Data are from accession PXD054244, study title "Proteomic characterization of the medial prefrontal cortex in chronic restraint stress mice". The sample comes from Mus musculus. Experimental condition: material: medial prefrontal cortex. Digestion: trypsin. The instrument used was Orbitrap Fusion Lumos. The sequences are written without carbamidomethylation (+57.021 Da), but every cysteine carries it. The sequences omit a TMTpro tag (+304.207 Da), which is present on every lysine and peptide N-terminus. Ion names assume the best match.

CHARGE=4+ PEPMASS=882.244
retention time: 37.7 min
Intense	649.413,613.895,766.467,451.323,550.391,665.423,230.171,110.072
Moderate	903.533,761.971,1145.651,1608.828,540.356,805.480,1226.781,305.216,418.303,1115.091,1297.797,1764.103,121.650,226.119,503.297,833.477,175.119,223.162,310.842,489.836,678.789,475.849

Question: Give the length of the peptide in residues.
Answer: Peptide length = 24 residues.

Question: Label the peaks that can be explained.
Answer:
451.32	y1 +K
550.39	y2 +V
665.42	y3 +D
766.47	y4 +T
903.53	y5 +H
1145.65	y7 +LE
1115.09	y18 2+
418.30	b1 +L
489.84	b3 2+ +KQ
540.36	b4 2+ +T
1226.78	b5 +F
613.90	b5 2+
649.41	b6 2+ +A
761.97	b8 2+ +PQ
805.48	b9 2+ +S
226.12	internal PQ
110.07	Imm-H
305.22	whole tag

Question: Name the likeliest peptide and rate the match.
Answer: LKQTFAPQSGPQSSSDILEHTDVK
Conf.: 0.99

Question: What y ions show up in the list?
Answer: y1, y2, y3, y4, y5, y7 and y18.

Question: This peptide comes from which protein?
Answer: Reticulon-3 (Rtn3, Q9ES97), residues 708 to 731.

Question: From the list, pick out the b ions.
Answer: b1, b3, b4, b5, b6, b8 and b9.